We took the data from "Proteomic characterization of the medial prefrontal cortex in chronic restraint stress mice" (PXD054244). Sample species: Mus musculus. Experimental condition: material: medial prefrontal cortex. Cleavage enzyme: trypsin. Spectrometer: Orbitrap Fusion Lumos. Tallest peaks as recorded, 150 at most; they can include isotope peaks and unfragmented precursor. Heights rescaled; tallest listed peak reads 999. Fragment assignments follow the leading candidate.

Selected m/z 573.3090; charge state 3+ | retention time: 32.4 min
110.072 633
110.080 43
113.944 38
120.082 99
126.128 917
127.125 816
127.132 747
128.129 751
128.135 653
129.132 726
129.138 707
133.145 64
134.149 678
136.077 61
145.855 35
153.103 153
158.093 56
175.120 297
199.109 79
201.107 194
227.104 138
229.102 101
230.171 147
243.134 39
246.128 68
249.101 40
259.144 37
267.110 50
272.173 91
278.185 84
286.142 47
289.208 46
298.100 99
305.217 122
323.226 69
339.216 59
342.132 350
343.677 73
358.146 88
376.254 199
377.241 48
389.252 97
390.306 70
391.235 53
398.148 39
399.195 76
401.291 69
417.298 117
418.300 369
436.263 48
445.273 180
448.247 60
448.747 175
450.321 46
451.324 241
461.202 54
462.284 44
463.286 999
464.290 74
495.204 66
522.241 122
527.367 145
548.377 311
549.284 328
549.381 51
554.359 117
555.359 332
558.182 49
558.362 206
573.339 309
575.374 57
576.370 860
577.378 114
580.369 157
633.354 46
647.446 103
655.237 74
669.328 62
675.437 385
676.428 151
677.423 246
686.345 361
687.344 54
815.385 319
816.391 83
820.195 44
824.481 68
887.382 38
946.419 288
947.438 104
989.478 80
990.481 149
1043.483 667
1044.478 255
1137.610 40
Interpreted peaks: b2 (463.286); reporter (126.128); b3 (576.370); reporter (127.125); reporter (128.129); reporter (127.132); reporter (129.132); reporter (129.138); reporter (134.149); y8 (1043.483); reporter (128.135); immonium H (110.072); b4 (675.437); y5 (686.345); y4 (549.284); y6 (815.385); a3 (548.377); y1 (175.120); y7 (946.419); y8 isotope (1044.478); b3-H2O (558.362); b1 (376.254); int PM-CO (201.107); b2-H2O (445.273); y8++ (522.241); cleaved tag (305.217); b3 isotope (577.378); a4 (647.446); int PM (229.102); int HC[Carbamidomethyl] (298.100); y3 (389.252); int PME (358.146); y6 isotope (816.391); y6-H2O++ (399.195); b2 isotope (464.290); int PMEHC[Carbamidomethyl] (655.237); y5++ (343.677); int PMEH (495.204); reporter (133.145); y1-NH3 (158.093); y5 isotope (687.344); a3 isotope (549.381); int EH (267.110); int MEHC[Carbamidomethyl] (558.182); int EH-H2O (249.101); int MEH (398.148); y2-NH3 (259.144)
First choice: [TMTpro]-ASLVPMEHC[Carbamidomethyl]ITR, probability 0.99
Modified residues: a TMTpro tag on the N-terminus and carbamidomethylation on C9; Calculated monoisotopic mass: 1716.8976 Da; Precursor mass error: +4.4 ppm; Intensity explained: 73%; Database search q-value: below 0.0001; From protein: SPARC-like protein 1 (Sparcl1, P70663); Species: Mus musculus; Observed mass: 1716.905 Da